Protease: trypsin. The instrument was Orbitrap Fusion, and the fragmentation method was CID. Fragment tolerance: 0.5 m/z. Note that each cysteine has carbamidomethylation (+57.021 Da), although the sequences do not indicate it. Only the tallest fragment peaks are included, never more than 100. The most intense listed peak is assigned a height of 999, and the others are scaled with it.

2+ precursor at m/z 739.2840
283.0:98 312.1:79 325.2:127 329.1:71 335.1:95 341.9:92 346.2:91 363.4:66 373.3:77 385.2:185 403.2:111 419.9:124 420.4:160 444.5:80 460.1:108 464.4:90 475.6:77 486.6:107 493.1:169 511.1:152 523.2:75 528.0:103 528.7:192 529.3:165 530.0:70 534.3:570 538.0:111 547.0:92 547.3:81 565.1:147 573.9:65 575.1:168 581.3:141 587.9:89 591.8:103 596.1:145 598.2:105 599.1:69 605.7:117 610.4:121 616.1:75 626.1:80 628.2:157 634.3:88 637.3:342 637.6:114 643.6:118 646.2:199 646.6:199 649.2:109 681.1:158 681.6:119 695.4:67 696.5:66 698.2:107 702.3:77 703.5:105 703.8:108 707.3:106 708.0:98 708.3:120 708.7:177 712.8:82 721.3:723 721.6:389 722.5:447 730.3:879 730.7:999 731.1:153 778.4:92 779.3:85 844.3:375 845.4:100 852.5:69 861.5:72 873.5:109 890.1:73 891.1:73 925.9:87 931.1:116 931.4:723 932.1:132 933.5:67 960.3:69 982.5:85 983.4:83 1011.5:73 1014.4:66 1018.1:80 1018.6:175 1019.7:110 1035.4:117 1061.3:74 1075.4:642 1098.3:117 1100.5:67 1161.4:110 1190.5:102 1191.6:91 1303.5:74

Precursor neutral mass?
Computed: 1476.553 Da. Method: (m/z − 1.00728) × 2.

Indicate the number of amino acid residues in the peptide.
14 residues.

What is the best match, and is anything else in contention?
GETDGSSYM(+15.99)NGGMR
Certainty: high, 99%

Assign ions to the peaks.
363.4 → y_3
385.2 → b_4-H2O
403.2 → b_4
420.4 → y_4
460.1 → b_5
529.3 → b_6-H2O
534.3 → y_5
547.3 → b_6
634.3 → b_7
730.7 → parent-H2O^2
844.3 → y_7
845.4 → y_7 isotope
931.4 → y_8
1018.6 → y_9
1019.7 → y_9 isotope
1075.4 → y_10
1190.5 → y_11
1191.6 → y_11 isotope
1303.5 → b_13

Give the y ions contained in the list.
y3, y4, y5, y7, y8, y9, y10 and y11.

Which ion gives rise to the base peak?
At m/z 730.7 the ion is parent-H2O^2, which denotes the whole peptide after loss of water.

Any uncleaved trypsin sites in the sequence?
No missed sites.